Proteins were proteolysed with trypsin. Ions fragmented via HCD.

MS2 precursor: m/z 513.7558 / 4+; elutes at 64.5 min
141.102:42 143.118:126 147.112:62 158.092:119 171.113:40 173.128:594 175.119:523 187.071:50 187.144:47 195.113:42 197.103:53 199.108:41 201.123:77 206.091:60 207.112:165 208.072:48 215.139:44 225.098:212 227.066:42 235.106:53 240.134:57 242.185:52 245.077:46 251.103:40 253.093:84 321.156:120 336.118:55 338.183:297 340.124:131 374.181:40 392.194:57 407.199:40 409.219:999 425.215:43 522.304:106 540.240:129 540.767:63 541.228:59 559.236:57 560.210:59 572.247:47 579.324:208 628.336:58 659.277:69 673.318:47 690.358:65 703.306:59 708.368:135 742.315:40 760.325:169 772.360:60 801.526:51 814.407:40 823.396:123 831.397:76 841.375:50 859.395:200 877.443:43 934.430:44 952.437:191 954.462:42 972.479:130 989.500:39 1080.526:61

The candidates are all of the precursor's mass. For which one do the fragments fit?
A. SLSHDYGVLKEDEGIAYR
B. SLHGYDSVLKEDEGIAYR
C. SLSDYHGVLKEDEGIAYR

A: SLSHDYGVLKEDEGIAYR. Series b and y, matched ions: 18 for A, 15 for B and 15 for C.

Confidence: firm
Identified fragments: 143.118 int. GI-CO, 158.092 y1-NH3, 171.113 int. GI, 173.128 a2, 175.119 y1, 187.071 int. EG, 197.103 int. SH-CO, 201.123 b2, 207.112 int. AY-CO, 225.098 int. SH, 227.066 int. ED-H2O, 235.106 int. AY, 242.185 int. LK, 245.077 int. ED, 253.093 int. HD, 321.156 y2-NH3, 336.118 int. DYG, 338.183 y2, 340.124 int. SHD, 392.194 y3-NH3, 407.199 b4-H2O, 409.219 y3, 425.215 b4, 522.304 y4, 540.240 b5, 540.767 y9++, 579.324 y5, 690.358 y6-H2O, 703.306 b6, 708.368 y6, 742.315 b7-H2O, 760.325 b7, 814.407 y14++, 823.396 y7, 831.397 a8, 841.375 b8-H2O, 859.395 b8, 934.430 y8-H2O, 952.437 y8, 954.462 b9-H2O, 972.479 b9, 1080.526 y9